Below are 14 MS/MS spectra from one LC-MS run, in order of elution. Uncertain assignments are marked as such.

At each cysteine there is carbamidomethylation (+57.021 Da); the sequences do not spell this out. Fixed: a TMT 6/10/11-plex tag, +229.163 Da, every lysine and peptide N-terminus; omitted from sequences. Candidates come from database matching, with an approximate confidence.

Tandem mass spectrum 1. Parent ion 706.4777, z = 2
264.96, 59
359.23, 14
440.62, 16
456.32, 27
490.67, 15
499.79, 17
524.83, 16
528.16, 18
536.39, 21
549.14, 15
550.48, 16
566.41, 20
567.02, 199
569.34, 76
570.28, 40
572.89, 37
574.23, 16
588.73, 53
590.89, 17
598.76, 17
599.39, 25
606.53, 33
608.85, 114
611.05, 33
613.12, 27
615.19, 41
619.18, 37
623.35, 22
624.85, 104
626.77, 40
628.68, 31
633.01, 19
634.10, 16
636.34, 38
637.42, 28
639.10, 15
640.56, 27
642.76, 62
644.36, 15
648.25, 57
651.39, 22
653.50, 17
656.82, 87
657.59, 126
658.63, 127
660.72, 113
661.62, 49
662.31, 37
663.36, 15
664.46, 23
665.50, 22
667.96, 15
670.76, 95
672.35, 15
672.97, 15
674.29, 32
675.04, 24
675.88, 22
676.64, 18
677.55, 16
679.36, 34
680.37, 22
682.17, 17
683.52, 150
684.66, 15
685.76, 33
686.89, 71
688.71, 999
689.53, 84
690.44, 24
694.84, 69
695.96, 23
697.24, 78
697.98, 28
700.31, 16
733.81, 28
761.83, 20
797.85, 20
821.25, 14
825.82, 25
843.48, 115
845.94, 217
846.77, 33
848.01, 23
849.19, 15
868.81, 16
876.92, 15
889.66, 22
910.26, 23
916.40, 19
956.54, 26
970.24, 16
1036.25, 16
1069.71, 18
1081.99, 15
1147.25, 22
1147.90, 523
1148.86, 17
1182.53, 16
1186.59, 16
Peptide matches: not identified

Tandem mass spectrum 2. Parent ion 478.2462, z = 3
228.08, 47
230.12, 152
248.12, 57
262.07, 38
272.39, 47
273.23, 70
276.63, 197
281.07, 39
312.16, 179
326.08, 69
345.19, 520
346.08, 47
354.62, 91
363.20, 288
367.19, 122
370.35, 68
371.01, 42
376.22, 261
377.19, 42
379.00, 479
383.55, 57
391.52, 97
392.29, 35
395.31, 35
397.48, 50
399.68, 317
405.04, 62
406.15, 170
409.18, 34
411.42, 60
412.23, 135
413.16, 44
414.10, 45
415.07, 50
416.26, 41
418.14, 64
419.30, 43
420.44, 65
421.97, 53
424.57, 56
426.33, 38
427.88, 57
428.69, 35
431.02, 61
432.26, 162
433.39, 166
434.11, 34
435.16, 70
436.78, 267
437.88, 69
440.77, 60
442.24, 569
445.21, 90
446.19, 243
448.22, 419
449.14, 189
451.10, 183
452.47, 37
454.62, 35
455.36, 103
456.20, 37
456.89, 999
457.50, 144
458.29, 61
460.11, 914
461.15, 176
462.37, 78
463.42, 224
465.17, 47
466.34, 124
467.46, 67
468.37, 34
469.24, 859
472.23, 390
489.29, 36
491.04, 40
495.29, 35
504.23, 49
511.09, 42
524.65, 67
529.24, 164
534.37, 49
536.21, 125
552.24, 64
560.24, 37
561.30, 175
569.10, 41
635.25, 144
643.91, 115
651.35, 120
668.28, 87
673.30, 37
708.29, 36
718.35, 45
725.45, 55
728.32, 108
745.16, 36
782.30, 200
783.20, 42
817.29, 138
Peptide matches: unknown

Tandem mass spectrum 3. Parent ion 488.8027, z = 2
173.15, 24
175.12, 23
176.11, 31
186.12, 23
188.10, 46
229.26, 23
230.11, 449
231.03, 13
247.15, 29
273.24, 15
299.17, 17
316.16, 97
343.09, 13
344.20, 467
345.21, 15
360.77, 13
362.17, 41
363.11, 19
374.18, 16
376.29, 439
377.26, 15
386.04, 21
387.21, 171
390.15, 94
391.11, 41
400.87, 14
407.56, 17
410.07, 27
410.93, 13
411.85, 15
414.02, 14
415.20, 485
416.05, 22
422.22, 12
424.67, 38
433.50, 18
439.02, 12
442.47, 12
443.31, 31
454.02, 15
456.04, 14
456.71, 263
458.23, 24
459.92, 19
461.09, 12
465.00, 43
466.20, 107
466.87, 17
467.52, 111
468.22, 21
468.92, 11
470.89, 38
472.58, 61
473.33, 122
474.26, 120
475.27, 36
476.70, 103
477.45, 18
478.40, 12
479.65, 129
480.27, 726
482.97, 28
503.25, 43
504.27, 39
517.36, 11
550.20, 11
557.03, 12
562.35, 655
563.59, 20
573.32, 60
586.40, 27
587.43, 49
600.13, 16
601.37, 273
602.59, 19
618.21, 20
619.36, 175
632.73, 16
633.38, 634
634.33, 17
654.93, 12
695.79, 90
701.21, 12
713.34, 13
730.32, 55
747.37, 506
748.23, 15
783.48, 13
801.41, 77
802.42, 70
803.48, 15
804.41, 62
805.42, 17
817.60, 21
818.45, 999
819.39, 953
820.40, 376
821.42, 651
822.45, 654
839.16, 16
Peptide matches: no reliable match

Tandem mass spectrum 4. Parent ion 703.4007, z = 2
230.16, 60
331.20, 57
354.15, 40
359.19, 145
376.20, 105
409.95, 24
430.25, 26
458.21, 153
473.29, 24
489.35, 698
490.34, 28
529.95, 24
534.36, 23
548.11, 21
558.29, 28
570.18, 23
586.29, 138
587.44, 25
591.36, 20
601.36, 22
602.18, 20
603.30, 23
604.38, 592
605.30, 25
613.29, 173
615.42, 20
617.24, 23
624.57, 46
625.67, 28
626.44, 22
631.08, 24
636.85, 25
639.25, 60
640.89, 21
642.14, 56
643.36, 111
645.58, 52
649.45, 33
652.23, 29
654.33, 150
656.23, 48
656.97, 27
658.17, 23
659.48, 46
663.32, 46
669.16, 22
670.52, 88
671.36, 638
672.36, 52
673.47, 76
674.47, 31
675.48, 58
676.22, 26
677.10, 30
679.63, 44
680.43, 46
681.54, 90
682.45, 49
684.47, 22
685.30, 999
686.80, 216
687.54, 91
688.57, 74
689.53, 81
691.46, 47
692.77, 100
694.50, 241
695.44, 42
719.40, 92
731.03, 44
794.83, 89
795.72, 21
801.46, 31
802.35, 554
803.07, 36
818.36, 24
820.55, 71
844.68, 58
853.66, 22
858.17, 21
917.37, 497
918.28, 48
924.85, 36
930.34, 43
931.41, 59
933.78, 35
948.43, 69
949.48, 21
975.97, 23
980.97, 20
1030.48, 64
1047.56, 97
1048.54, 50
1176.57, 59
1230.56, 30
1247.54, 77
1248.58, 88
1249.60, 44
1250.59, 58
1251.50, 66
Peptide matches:
1. EINSEEVK - very low
Fragment assignments: 376.20 -> y1 +K, 604.38 -> y3 +EV, 1047.56 -> y7, 359.19 -> b1 +E, 586.29 -> b3 +IN, 673.47 -> b4 +S, 802.35 -> b5 +E, 931.41 -> b6 +E, 458.21 -> y2-NH3, 656.23 -> b4-NH3, 331.20 -> a1, 558.29 -> a3, 694.50 -> parent-H2O^2+, 587.44 -> b3 isotope, 605.30 -> y3 isotope, 674.47 -> b4 isotope, 1048.54 -> y7 isotope

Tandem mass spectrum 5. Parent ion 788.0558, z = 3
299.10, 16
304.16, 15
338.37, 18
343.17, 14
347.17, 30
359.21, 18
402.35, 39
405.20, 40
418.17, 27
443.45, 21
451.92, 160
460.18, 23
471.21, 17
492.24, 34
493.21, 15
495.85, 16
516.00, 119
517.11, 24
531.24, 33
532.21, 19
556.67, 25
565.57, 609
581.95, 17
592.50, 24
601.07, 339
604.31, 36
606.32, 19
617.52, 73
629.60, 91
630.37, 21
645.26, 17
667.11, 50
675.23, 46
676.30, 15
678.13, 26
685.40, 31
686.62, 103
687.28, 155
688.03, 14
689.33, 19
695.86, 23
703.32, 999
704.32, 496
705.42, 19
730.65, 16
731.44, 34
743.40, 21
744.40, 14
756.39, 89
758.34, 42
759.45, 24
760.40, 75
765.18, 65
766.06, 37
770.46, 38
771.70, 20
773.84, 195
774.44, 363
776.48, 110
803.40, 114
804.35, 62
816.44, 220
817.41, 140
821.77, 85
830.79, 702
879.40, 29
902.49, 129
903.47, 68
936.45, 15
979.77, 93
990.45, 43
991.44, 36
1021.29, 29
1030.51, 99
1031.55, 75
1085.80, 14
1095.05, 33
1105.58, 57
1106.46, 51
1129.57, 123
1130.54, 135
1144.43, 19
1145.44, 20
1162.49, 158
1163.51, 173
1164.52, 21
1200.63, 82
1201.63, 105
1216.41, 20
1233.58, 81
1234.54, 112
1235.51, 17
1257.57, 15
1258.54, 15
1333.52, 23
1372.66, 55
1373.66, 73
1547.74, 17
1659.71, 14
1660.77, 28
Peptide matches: unidentified

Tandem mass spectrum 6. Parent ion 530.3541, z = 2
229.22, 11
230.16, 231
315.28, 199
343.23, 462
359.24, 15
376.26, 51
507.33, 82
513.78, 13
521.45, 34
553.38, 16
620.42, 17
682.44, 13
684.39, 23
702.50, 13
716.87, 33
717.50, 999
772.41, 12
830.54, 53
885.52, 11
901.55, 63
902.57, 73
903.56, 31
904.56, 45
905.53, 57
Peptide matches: not identified

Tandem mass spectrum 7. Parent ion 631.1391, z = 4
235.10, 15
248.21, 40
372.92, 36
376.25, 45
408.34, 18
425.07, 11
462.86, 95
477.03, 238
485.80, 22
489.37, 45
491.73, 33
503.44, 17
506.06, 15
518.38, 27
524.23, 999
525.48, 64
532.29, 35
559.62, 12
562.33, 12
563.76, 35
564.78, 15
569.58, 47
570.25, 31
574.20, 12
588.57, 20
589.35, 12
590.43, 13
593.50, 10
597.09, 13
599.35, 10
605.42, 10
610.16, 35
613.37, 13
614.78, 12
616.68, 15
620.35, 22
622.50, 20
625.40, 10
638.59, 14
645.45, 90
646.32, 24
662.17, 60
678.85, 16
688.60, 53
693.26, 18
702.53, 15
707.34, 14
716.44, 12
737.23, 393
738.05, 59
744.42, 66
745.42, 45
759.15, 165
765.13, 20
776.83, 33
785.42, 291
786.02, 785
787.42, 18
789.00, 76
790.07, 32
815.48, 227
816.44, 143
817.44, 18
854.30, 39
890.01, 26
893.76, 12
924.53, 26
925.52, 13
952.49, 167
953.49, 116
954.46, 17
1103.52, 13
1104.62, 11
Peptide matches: unknown

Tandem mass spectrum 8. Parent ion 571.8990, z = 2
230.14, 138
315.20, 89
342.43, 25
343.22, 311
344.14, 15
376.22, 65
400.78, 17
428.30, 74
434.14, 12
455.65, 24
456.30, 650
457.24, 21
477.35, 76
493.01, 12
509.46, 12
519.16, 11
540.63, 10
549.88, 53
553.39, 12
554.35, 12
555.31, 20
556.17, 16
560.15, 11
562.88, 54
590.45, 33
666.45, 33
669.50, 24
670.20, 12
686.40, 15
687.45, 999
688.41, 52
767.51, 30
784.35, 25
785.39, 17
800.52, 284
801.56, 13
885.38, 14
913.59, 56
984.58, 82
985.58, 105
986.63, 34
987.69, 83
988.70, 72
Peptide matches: not identified

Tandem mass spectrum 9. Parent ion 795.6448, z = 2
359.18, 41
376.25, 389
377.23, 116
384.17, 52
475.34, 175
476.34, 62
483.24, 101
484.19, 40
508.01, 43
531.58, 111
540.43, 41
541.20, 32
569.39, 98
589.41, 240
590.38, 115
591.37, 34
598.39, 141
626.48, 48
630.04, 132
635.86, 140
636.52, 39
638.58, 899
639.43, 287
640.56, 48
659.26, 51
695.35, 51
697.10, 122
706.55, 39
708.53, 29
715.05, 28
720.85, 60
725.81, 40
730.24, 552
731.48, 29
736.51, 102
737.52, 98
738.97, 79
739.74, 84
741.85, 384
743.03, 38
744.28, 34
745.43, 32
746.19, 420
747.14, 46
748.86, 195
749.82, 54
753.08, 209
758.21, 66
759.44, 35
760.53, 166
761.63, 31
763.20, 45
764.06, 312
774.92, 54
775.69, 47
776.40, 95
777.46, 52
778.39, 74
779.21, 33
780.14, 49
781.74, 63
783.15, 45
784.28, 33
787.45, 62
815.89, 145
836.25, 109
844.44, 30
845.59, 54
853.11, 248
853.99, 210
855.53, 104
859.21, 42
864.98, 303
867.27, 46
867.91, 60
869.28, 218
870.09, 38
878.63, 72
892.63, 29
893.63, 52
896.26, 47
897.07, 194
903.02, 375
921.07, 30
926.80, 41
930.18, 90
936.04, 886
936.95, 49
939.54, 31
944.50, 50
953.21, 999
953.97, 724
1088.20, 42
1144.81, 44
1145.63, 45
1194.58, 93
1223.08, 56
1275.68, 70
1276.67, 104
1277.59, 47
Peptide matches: unknown

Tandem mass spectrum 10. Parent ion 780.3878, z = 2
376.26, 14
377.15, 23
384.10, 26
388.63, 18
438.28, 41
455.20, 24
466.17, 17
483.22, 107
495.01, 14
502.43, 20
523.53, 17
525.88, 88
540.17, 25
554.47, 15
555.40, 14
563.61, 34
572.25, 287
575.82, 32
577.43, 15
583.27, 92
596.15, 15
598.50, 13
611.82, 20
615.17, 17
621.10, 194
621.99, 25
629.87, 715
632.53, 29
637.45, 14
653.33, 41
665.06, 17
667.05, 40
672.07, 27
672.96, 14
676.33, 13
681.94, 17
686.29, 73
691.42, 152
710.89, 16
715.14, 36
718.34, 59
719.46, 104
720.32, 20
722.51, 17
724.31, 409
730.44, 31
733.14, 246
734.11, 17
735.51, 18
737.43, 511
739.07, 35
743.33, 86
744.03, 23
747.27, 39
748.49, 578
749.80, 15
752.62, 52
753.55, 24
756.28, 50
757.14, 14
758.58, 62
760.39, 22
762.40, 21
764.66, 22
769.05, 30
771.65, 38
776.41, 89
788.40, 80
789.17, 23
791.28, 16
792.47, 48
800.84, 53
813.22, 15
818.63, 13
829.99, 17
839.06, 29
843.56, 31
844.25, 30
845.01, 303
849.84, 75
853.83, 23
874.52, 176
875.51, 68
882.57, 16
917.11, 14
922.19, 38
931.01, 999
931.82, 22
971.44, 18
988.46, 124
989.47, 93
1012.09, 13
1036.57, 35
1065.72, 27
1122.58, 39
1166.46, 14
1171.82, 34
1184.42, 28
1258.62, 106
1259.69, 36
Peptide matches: unidentified

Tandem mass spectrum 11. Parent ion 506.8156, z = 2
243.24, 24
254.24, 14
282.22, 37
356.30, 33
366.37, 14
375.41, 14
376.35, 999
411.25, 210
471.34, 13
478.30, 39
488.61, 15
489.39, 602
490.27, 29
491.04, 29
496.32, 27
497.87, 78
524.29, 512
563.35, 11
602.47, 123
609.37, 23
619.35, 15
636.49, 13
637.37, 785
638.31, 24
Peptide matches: no confident match

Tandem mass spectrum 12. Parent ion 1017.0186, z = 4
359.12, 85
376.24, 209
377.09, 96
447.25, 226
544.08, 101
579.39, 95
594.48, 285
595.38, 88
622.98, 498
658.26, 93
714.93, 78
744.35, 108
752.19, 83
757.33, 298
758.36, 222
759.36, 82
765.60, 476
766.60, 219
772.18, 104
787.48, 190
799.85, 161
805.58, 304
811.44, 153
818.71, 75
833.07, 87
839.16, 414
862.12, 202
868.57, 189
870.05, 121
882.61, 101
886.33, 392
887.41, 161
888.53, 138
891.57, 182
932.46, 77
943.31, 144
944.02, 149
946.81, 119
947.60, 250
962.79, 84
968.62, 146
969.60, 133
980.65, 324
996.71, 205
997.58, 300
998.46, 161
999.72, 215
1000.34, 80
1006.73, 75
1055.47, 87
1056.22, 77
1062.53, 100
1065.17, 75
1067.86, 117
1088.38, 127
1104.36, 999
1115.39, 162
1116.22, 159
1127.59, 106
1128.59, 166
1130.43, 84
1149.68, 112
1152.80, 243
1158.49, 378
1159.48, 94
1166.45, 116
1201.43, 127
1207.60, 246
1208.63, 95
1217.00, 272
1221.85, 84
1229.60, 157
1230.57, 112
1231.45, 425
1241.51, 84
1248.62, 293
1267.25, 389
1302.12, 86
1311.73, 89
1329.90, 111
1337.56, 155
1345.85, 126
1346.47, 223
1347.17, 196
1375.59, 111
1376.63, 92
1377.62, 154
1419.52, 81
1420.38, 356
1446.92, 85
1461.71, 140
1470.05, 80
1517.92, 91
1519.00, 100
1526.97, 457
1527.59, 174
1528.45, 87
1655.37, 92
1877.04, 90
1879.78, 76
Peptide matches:
1. KTPEGDASPSTPEENETTTTSAFTIQEYFAK - high
Calculated mass: 4064.0359 Da
Intensity explained: 22%
Bond coverage: 15 of 30
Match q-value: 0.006
Fragment assignments: 376.24 -> y1 +K, 447.25 -> y2 +A, 594.48 -> y3 +F, 757.33 -> y4 +Y, 886.33 -> y5 +E, 1127.59 -> y7 +IQ, 1375.59 -> y9 +FT, 544.08 -> b6^2+, 579.39 -> b7^2+ +A, 622.98 -> b8^2+ +S, 714.93 -> b10^2+ +PS, 765.60 -> b11^2+ +T, 1000.34 -> b15^2+, 1115.39 -> b17^2+ +ET, 1345.85 -> b22^2+, 1419.52 -> b23^2+ +F, 1470.05 -> b24^2+ +T, 359.12 -> y1-NH3, 1055.47 -> b16-H2O^2+, 595.38 -> y3 isotope, 887.41 -> y5 isotope, 1376.63 -> y9 isotope

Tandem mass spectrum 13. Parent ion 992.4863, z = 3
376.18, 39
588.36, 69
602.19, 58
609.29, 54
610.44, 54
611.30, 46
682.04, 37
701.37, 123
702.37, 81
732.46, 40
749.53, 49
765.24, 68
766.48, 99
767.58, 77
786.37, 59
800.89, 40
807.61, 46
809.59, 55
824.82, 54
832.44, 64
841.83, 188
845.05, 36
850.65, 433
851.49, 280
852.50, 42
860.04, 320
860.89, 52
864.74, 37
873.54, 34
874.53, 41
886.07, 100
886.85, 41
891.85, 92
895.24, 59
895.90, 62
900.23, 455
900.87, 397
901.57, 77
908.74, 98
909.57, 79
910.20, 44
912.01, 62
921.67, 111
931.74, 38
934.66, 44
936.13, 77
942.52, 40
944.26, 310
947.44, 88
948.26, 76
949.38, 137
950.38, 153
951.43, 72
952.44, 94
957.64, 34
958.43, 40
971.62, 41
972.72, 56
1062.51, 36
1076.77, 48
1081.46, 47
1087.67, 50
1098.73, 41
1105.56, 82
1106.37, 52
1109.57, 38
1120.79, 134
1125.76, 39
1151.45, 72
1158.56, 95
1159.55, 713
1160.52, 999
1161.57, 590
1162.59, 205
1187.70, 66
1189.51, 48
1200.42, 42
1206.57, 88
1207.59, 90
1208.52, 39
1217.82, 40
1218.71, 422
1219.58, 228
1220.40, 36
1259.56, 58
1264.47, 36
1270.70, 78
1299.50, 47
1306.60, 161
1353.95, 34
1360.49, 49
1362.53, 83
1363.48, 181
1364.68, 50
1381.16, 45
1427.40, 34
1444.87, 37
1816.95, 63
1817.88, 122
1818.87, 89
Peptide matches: unassigned

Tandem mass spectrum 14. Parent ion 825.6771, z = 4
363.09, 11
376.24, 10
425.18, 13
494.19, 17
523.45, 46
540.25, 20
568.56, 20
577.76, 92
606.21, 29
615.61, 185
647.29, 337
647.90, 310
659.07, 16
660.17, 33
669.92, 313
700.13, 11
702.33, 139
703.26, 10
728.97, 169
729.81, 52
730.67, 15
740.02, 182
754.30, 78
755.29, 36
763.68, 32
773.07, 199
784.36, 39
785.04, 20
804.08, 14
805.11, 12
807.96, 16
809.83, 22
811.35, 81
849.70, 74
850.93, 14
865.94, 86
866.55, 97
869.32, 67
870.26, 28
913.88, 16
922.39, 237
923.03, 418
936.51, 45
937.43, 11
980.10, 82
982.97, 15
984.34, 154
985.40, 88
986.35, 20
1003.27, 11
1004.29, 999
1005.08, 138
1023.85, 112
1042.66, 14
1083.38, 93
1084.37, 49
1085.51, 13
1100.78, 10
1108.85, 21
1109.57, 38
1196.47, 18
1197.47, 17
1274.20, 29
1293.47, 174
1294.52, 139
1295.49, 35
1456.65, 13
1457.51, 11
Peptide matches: unknown

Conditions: Origin (species): Homo sapiens. Recorded for this sample: run type: fraction series; strain: Jurkat; material: cells; health: T-cell acute lymphoblastic leukemia cell line; time: 4 hours; tmt channels: vehicle (DMSO) x3, ALV1 1 µM, ALV2 1 µM; fraction: 6. Digestion enzyme: trypsin. MS2 spectra: CID, acquired on Orbitrap Fusion Lumos. MS2 resolution: low (0.5 m/z tolerance).